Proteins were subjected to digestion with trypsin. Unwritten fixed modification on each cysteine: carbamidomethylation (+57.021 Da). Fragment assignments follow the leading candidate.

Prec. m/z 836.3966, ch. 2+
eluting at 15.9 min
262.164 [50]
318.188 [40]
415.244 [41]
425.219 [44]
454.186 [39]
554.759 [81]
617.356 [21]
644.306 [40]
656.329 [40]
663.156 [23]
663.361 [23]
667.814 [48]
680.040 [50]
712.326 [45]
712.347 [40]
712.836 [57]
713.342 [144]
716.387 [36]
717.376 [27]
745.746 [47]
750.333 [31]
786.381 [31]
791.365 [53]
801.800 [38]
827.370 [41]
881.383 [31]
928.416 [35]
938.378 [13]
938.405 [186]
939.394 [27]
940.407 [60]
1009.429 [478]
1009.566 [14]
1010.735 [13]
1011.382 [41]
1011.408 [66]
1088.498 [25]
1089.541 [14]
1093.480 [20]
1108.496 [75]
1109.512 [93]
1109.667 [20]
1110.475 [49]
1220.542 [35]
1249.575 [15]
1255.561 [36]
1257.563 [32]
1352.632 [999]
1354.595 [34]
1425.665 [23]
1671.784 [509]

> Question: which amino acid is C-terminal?
Arginine [R].

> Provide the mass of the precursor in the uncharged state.
The value is 1670.779 Da, the product of (m/z − 1.00728) and 2.

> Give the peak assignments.
425.219 = y3 +SYR, 750.333 = y6 +GHM, 881.383 = y7 +M, 938.405 = y8 +G, 1009.429 = y9 +A, 1108.496 = y10 +V, 554.759 = y10^2, 1255.561 = y11 +F, 1352.632 = y12 +P, 712.326 = y13^2 +A, 663.361 = b6, 667.814 = b13^2, 716.387 = b7-H2O, 1671.784 = p

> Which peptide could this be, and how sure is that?
TFAPFVAGMGHMSYR (prob. 99%)

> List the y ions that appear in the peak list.
y3, y6, y7, y8, y9, y10, y11, y12 and y13.

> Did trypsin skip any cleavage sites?
None.